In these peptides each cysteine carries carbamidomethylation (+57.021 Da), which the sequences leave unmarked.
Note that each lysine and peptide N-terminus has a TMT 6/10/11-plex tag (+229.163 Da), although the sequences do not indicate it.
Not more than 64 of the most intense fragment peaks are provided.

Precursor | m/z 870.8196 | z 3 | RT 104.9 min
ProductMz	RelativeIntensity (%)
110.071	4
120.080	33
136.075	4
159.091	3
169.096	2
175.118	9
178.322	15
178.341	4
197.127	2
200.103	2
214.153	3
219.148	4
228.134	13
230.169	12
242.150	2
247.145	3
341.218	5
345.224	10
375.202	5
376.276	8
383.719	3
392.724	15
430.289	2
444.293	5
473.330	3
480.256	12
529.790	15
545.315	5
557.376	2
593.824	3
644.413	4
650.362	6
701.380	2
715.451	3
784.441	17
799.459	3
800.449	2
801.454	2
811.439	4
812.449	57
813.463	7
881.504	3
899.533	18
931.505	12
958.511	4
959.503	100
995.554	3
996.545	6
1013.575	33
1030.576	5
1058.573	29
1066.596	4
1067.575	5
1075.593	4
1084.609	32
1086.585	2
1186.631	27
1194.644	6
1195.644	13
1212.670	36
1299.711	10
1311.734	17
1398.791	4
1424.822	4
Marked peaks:
175.118 y(1)
345.224 y(3)
444.293 y(4)
557.376 y(5)
644.413 y(6)
715.451 y(7)
899.533 y(9)
1013.575 y(10)
1084.609 y(11)
1212.670 y(12)
1311.734 y(13)
1424.822 y(14)
430.289 b(2)
545.315 b(3)
959.503 b(7)
1058.573 b(8)
1186.631 b(9)
1299.711 b(10)
1398.791 b(11)
995.554 y(10)-18
996.545 y(10)-17
1066.596 y(11)-18
1067.575 y(11)-17
1194.644 y(12)-18
1195.644 y(12)-17
931.505 a(7)
1030.576 a(8)
169.096 internal-PA
200.103 internal-QA
214.153 internal-QL-28
219.148 internal-FV-28
228.134 internal-VQ
242.150 internal-QL
247.145 internal-FV
341.218 internal-VQL
375.202 internal-FVQ
120.080 F immonium
230.169 intact tag
Suggested sequence: SIDN(-nh3)GIFVQLVQANSPASLVGLR
Confidence in the match: 70%

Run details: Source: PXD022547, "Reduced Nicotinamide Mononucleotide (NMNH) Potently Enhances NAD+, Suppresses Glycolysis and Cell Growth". Sample species: Homo sapiens. The study tests whether reduced nicotinamide mononucleotide (NMNH) raises NAD+ and NADH more strongly than NMN and how it affects glycolysis, the TCA cycle and cell growth. Proteomics of human cultured cells treated with NMNH or control used TMT sixplex labelling, so each run holds a mix of conditions, apparently split into HPLC fractions. Recorded for this sample: material: cultured cells. The proteins were cleaved with trypsin. Mass spectrometer Orbitrap Fusion Lumos, fragmentation HCD.